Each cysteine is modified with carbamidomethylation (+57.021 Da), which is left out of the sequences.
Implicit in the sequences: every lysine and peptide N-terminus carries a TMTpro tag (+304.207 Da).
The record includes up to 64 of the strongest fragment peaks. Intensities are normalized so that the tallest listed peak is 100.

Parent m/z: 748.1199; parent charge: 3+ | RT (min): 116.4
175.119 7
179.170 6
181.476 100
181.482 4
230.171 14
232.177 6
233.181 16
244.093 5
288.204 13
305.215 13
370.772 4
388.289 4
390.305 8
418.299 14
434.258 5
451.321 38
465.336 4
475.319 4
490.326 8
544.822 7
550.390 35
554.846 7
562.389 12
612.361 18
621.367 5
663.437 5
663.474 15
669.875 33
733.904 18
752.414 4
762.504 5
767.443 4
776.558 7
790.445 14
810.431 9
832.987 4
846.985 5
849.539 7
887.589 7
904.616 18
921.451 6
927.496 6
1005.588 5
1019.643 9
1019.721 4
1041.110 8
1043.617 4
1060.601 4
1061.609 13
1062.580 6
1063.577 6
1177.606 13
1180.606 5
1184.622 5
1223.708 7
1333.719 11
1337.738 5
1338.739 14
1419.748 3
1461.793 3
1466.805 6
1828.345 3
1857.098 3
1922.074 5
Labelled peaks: 244.093 is int N[Deamidated]Q; 305.215 is whole tag; 390.305 is a(1); 418.299 is b(1); 451.321 is y(1); 490.326 is b(3)^2+; 550.390 is y(2); 554.846 is b(4)^2+; 612.361 is b(5)^2+; 663.474 is y(3); 669.875 is b(6)^2+; 733.904 is b(7)^2+; 776.558 is y(4); 790.445 is b(8)^2+; 846.985 is b(9)^2+; 887.589 is y(5)-NH3; 904.616 is y(5); 1019.643 is y(6); 1223.708 is b(5); 1338.739 is b(6); 1466.805 is b(7)
Possible sequences:
1. IKEEDN[Deamidated]QLIVK (near certain)
Intensity explained: 45%; Species: Mus musculus

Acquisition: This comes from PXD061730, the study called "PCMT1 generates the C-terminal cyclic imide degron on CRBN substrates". Species in the dataset: Homo sapiens and Mus musculus. The study tests whether the enzyme PCMT1 forms the C-terminal cyclic imide degron recognised by cereblon (CRBN), and how PCMT1 and CRBN regulate substrates such as GLUL and PPA1. The deposited runs are high-pH fractions of one TMT-multiplexed proteome of hippocampus from wild-type and Crbn knockout mice, with 4 mice per genotype. Conditions of this sample: run type: fraction series; material: hippocampus; tmt channels: wild type and Crbn knockout mice (4 each); fraction: 4. Digest: trypsin. For these measurements the instrument was Orbitrap Eclipse and fragmentation was done by HCD.